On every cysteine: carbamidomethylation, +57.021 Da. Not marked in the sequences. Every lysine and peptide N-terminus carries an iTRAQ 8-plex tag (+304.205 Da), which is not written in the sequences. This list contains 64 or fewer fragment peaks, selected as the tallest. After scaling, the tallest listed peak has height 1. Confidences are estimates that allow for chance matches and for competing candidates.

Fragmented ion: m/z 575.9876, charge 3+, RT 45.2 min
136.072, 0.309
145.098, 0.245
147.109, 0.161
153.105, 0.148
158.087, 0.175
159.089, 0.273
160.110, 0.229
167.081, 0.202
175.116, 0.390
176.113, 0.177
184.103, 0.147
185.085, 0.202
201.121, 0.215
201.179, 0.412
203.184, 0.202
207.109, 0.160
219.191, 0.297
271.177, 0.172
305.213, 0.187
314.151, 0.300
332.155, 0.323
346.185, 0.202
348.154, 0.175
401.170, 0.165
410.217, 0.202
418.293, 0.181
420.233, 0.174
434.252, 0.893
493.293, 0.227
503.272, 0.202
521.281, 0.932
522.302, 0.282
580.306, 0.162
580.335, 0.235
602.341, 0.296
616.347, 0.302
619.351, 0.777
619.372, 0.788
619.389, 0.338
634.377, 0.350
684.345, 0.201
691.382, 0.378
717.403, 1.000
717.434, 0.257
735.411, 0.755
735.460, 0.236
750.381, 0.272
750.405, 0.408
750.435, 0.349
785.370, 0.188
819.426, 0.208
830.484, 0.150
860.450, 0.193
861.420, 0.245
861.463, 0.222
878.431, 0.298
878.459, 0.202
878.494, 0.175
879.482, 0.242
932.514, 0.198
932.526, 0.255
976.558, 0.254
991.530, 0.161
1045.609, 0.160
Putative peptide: ESLTIQMPSFLR 0.99
Modifications: only the fixed ones | Precursor mass error: -1.6 ppm | Share of listed intensity explained: 47% | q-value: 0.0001 | Observed mass: 1724.941 Da | Order not shown by the fragments: S9-L11
Fragment annotation: 175.116 -> y(1), 522.302 -> y(4), 619.351 -> y(5), 750.405 -> y(6), 878.459 -> y(7), 991.530 -> y(8), 434.252 -> b(1), 521.281 -> b(2), 634.377 -> b(3), 735.411 -> b(4), 976.558 -> b(6), 271.177 -> y(2)-NH3, 602.341 -> y(5)-NH3, 860.450 -> y(7)-H2O, 861.420 -> y(7)-NH3, 503.272 -> b(2)-H2O, 616.347 -> b(3)-H2O, 717.403 -> b(4)-H2O, 830.484 -> b(5)-H2O, 493.293 -> a(2), 201.121 -> internal-SL, 332.155 -> internal-PSF, 305.213 -> tag ion

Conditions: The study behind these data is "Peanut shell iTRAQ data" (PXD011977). The sample analysed here came from Arachis hypogaea. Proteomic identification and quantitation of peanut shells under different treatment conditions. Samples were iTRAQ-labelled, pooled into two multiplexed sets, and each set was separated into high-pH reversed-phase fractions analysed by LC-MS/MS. Conditions of this sample: run type: fraction series; material: shell; extract: high-pH reversed-phase peptide fraction; itraq channels: mixed treatment conditions. The sample was digested using trypsin. MS used: TripleTOF 5600.